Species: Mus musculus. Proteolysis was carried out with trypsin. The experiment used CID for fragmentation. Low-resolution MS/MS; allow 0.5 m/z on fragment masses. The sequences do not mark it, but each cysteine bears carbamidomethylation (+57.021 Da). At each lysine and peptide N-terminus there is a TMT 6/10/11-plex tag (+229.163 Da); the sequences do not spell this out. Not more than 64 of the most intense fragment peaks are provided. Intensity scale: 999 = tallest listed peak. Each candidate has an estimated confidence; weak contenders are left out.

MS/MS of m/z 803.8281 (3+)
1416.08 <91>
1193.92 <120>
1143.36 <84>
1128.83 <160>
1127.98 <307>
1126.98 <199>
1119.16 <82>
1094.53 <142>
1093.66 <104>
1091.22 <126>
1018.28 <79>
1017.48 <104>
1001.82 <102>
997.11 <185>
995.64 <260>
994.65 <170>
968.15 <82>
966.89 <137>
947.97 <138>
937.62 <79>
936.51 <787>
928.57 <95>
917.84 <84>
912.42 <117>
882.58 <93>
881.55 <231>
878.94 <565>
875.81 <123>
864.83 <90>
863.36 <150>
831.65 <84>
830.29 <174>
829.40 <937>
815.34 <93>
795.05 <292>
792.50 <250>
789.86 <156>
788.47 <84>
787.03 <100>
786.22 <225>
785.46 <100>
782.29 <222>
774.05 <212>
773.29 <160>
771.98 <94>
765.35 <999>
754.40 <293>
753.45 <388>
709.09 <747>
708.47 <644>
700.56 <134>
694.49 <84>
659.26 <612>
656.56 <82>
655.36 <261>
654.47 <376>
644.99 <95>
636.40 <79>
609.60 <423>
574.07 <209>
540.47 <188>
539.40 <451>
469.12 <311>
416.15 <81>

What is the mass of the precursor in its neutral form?
The calculation (m/z − 1.00728) × 3 returns 2408.462 Da.

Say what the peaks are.
765.35 is b10^2 | 829.40 is b11^2 | 936.51 is b13^2 or b4 | 708.47 is b9^2 | 659.26 is b8^2 | 878.94 is b12^2 | 539.40 is y2 | 609.60 is b7^2 | 753.45 is y4 | 654.47 is y3 | 469.12 is b4^2 | 881.55 is y5 | 574.07 is b6^2 | 540.47 is y2 M+1 | 994.65 is y6 | 966.89 is y13^2 | 1093.66 is y7 | 644.99 is y13^3 | 882.58 is y5 M+1 | 1416.08 is b9 | 636.40 is y3-H2O

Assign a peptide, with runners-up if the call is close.
TFTKPLAVVLQVDYK 99%

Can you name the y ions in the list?
y2, y3, y4, y5, y6, y7 and y13.

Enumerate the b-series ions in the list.
b4, b6, b7, b8, b9, b10, b11 and b12.

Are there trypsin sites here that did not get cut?
No missed cleavages.

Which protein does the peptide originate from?
Transforming growth factor beta receptor type 3 (Tgfbr3, O88393), residues 745 to 759.